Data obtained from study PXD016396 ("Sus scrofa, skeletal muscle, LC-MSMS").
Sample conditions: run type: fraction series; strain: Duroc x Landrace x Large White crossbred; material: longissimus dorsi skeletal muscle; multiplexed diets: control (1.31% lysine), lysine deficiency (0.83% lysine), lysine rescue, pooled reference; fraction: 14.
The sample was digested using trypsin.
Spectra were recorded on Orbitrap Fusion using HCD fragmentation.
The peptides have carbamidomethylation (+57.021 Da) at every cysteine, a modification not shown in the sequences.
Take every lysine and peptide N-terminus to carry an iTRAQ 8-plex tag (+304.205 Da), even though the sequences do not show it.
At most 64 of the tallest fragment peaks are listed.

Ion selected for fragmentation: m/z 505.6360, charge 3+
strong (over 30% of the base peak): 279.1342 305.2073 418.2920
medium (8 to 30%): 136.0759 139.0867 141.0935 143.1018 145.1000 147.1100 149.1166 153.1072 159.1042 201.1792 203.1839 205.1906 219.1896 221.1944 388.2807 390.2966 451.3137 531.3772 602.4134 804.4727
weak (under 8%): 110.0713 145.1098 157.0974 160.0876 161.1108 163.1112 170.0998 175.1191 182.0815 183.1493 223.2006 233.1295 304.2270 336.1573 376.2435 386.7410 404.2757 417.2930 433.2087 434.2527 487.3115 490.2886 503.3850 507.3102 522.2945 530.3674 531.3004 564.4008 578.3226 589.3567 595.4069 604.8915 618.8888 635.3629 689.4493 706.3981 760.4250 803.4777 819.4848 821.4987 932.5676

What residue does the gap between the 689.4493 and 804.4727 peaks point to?
Delta = 115.0234; match: aspartate (D) (residue mass 115.0269).

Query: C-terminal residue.
Tyrosine, Y.

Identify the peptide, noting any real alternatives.
ILASDKPY, almost certain, 99%

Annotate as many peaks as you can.
136.08 is imm. Y; 182.08 is y1; 279.13 is y2; 390.30 is a1; 418.29 is b1; 503.39 is a2; 531.38 is b2; 602.41 is b3; 618.89 is b6^2+; 635.36 is internal SDK; 689.45 is b4; 706.40 is internal ASDK; 804.47 is b5

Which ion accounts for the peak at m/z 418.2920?
It is b1 at m/z 418.2920: the first residue (I), charge 1+.

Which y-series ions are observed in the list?
y1 and y2.

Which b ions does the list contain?
b1, b2, b3, b4, b5 and b6.

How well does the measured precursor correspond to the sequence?
m/z (calc) = 505.6395; error = -6.8 ppm.